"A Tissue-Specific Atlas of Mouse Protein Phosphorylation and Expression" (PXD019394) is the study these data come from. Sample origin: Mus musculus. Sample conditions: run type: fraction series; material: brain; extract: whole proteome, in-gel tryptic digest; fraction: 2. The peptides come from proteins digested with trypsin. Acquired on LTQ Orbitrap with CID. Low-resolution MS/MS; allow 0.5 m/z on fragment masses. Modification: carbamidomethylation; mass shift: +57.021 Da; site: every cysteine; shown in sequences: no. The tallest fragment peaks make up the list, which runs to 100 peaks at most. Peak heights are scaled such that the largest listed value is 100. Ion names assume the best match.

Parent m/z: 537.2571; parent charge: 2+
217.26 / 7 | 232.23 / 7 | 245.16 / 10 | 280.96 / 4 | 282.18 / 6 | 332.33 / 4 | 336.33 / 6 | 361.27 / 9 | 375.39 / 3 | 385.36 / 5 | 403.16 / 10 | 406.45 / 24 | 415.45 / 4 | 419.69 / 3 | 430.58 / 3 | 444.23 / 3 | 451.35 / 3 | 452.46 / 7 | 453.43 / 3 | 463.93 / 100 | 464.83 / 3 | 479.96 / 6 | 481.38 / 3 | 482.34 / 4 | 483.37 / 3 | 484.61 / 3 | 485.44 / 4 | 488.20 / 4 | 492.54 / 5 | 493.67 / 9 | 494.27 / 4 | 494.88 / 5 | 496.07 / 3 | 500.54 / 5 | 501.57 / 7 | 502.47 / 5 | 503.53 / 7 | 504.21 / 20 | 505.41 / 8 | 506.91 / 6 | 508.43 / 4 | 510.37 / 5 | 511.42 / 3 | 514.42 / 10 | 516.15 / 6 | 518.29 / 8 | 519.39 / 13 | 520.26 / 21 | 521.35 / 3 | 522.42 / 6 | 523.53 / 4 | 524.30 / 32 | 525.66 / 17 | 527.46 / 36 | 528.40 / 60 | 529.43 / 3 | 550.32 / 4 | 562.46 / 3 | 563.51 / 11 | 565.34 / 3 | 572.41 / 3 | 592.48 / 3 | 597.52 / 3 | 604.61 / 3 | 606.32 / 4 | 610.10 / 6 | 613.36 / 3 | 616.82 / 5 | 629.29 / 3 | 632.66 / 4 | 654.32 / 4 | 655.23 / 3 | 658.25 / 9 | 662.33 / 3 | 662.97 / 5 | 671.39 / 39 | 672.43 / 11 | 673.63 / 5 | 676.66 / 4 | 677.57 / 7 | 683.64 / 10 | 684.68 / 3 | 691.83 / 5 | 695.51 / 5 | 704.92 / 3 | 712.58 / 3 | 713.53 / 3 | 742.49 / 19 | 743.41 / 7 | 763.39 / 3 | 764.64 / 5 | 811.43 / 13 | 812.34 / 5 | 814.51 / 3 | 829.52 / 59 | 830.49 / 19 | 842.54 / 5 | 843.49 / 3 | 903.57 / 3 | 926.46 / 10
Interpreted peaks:
- y8 2+, 463.93
- parent-H2O 2+, 528.40
- y7, 829.52
- y5, 671.39
- y4, 524.30
- y7-H2O 2+, 406.45
- y6, 742.49
- y7 isotope, 830.49
- y7-H2O, 811.43
- y5 isotope, 672.43
- b2, 245.16
- y8, 926.46
- b4, 403.16
- y3, 361.27
- y6 isotope, 743.41
- y2, 232.23
- a2, 217.26
- b5, 550.32
- y5-NH3, 654.32
Best hit: FPSAFYEGR - very strong, 99%
Modifications: none
Chemical formula: C51H68N12O14
Calculated monoisotopic mass: 1072.4978 Da
Taxon: Mus musculus